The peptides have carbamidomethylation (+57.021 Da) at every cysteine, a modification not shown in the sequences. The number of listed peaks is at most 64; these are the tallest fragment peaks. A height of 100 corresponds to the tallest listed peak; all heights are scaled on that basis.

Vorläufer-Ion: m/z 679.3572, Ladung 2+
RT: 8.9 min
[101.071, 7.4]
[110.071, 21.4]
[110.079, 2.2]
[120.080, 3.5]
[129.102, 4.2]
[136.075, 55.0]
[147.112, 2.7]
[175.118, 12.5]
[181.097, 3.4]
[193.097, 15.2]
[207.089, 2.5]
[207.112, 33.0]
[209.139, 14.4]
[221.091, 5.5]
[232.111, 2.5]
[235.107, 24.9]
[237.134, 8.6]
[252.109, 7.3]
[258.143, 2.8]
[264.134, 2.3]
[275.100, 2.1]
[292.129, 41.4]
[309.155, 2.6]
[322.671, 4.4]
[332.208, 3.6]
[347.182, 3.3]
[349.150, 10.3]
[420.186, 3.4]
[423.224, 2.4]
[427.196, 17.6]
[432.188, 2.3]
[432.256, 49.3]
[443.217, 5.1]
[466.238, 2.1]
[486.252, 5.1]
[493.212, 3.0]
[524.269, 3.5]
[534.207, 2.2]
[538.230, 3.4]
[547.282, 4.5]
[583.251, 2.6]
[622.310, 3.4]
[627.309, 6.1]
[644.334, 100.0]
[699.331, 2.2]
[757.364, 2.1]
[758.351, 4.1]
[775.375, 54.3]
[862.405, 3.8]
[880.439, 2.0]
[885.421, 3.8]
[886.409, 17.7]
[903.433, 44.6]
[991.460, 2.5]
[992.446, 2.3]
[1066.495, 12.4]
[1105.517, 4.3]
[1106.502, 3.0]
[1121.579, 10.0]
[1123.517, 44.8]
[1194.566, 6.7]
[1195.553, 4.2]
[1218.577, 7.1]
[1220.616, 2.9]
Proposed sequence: HVLQNLETFEK
Probability: 0.90
Precursor mass error: -2.9 ppm
Identified fragments:
  101.071 imm Q
  110.071 imm H
  120.080 imm F
  129.102 y1-H2O
  147.112 y1
  209.139 a2
  237.134 b2
  258.143 y2-H2O
  332.208 b3-H2O
  423.224 y3
  524.269 y4
  880.439 y7
  1121.579 y9
  1194.566 b10-NH3
Probable co-eluting peptide: YAGYQMPDGSIR (2+, m/z 679.31): y1 175.118, b2 235.107, b3 292.129, y4 432.256, y5 547.282, b5 583.251, y6 644.334, y7 775.375, y8 903.433, y9 1066.495, y10 1123.517

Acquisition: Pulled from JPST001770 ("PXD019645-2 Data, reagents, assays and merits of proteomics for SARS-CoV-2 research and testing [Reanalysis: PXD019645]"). Protease used: trypsin. Measured on Orbitrap Fusion Lumos.